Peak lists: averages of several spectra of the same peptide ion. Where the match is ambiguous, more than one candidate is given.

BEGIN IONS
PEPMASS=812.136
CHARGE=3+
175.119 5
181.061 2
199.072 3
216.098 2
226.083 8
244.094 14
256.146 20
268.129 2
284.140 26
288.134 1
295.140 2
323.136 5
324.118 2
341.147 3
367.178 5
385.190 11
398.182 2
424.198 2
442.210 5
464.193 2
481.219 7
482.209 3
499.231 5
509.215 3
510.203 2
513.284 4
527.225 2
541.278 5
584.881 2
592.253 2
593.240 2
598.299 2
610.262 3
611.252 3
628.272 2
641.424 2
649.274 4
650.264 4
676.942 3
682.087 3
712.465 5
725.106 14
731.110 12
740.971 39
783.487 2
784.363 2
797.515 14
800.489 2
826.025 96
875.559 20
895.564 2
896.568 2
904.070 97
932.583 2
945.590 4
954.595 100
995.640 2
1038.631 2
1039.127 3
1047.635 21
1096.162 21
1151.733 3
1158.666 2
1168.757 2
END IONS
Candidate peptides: {"ENPWTGVGIGAAIGVVLGVLLSRR": "firm, 99%"}
Chemical formula: C110H184N32O30 | Explained intensity: 91% | Cleavages seen: 13 of 23 | Protein: Uncharacterized protein YqjD (yqjD, P64581) | Protein positions: 78-101 | Stretches of unproven order: E1-N2, G14-R23
Ion assignments:
175.119: y1+
216.098: a2+
226.083: b2-H2O+
244.094: b2+
256.146: PW-CO internal
284.140: PW internal
288.134: WT internal
323.136: b3-H2O+
324.118: b3-NH3+
341.147: b3+
367.178: PWT-H2O internal
385.190: PWT internal
398.182: NPW internal
442.210: PWTG internal
499.231: a4+
509.215: b4-H2O+
510.203: b4-NH3+
527.225: b4+
541.278: PWTGV internal
584.881: y11++
598.299: PWTGVG internal
610.262: b5-H2O+
611.252: b5-NH3+
628.272: b5+
641.424: y12++
676.942: y13++
712.465: y14++
731.110: y22+++
740.971: y15++
783.487: y7-NH3+
784.363: b7+
797.515: y16++
826.025: y17++
875.559: y18++
896.568: y8-NH3+
904.070: y19++
945.590: y20-H2O++
954.595: y20++
995.640: y9-NH3+
1038.631: y21-H2O++
1039.127: y21-NH3++
1047.635: y21++
1096.162: y22++
1151.733: y11-NH3+
1168.757: y11+

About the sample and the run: The sample derives from Escherichia coli. Spectra were acquired by HCD fragmentation.